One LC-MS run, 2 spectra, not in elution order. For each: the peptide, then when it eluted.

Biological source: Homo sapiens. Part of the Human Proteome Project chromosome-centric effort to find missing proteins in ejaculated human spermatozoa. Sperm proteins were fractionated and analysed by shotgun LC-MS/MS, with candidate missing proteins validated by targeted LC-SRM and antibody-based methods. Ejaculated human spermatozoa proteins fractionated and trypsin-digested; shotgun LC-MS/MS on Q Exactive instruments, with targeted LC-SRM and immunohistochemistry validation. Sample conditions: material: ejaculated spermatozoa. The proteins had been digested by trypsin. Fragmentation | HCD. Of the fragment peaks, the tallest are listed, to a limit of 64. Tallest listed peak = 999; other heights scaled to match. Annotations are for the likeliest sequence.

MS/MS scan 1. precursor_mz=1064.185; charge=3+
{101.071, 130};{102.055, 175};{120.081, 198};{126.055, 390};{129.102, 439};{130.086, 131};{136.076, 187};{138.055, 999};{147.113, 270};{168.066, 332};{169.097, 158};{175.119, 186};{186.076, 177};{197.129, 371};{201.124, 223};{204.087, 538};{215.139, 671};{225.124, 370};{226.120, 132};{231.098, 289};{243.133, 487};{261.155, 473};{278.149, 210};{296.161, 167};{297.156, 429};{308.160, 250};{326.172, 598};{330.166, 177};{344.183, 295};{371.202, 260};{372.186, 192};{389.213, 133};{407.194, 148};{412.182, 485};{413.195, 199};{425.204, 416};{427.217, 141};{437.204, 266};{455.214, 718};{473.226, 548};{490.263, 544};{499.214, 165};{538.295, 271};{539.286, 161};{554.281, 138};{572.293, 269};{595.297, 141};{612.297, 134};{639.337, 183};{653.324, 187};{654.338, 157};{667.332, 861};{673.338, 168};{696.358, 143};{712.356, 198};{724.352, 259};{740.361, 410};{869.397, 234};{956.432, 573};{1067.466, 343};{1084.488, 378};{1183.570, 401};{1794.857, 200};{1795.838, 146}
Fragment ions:
- 101.071: imm(Q)
- 102.055: a1
- 129.102: y1-18
- 130.086: y1-17
- 136.076: imm(Y)
- 147.113: y1
- 169.097: int PA
- 201.124: int VT
- 215.139: a2
- 225.124: b2-18
- 231.098: int TE
- 243.133: b2
- 261.155: y2
- 278.149: int PPT-18
- 296.161: int PPT
- 297.156: int PAQ
- 326.172: b3-18
- 330.166: int TEV
- 344.183: b3
- 371.202: y3-18
- 372.186: y3-17
- 389.213: y3
- 412.182: int PAQD
- 425.204: int PPTE
- 455.214: b4-18
- 473.226: b4
- 490.263: y4
- 499.214: int PAQDS
- 554.281: b5-18
- 572.293: b5
- 612.297: int PAQDSL
- 653.324: y5
- 667.332: int PPTELE
- 673.338: b6
- 712.356: b7-18
- 740.361: y6
- 869.397: y7
- 956.432: y8
- 1067.466: y9-17
- 1084.488: y9
- 1183.570: y10
- 1794.857: y16
Ranked matches: {"(+42.01)-SLTEVTGPPTELEPAQDSLVQSESYTQNK": 0.99}
Eluted at 47.3 min

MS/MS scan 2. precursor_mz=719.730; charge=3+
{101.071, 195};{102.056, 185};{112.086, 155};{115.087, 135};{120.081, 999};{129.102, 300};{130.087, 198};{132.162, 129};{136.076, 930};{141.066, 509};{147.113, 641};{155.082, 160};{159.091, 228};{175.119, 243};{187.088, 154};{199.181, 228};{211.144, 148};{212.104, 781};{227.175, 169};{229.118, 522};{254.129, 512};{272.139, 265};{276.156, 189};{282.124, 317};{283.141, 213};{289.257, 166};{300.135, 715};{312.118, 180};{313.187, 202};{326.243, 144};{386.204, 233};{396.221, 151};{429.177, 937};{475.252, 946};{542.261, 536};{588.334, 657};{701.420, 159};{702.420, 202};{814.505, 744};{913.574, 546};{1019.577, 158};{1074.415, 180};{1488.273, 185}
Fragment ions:
- 101.071: imm(Q)
- 102.056: imm(E)
- 129.102: y1-18
- 130.087: y1-17
- 136.076: imm(Y)
- 147.113: y1
- 159.091: imm(W)
- 199.181: int LL-28
- 212.104: int PN
- 227.175: int LL
- 272.139: a2
- 276.156: y2
- 282.124: b2-18
- 283.141: int PNA
- 300.135: b2
- 313.187: int IAQ
- 326.243: int LVL
- 386.204: y3-18
- 429.177: b3
- 475.252: y4
- 542.261: b4
- 588.334: y5
- 701.420: y6
- 814.505: y7
- 913.574: y8
Ranked matches: {"(+42.01)-AWELYGSPNALVLLIAQEK": 0.90}
Eluted at 70.4 min